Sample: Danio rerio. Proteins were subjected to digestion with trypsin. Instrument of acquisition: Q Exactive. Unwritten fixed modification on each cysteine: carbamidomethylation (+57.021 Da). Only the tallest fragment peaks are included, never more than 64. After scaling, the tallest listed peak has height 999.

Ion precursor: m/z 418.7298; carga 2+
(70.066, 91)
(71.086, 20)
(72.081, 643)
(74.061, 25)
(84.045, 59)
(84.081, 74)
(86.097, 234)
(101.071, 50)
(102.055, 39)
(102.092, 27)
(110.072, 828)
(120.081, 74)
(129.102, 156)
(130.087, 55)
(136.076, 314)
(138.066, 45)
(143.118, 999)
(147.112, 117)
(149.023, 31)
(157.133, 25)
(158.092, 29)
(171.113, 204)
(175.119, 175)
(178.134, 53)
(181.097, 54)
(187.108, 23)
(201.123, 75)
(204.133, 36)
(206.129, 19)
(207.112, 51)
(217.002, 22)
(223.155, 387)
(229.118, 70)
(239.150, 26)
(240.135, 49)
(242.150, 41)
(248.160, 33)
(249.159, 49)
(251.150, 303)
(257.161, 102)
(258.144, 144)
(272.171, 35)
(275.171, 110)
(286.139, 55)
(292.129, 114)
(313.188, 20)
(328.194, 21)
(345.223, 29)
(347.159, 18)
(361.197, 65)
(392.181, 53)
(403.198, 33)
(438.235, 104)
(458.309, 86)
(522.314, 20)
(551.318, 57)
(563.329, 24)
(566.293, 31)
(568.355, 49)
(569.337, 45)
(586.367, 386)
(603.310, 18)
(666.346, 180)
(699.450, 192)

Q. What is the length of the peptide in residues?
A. 7 residues long.

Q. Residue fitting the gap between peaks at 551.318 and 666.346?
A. Between the peaks lies a gap of 115.028, matching aspartate (D), for which the residue mass is 115.027.

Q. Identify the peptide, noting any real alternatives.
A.
  AVDLYQK, probability 95%

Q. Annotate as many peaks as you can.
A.
* 143.118 = a2
* 72.081 = Imm-V
* 136.076 = Imm-Y
* 86.097 = Imm-L/I
* 171.113 = b2
* 666.346 = y5
* 129.102 = y1-H2O
* 258.144 = a3
* 147.112 = y1
* 292.129 = internal-YQ
* 275.171 = y2
* 438.235 = y3
* 257.161 = y2-H2O
* 201.123 = internal-DL-CO
* 84.081 = Imm-K-NH3
* 229.118 = internal-DL
* 84.045 = Imm-Q-NH3
* 551.318 = y4
* 286.139 = b3
* 130.087 = y1-NH3
* 392.181 = internal-DLY
* 101.071 = Imm-Q
Likely co-fragmented peptide: HLQLAVR, 2+, precursor 418.76. Ions: y1 175.119, b2 251.150, y3 345.223, y4 458.309, b5 563.329, y5 586.367, y6 699.450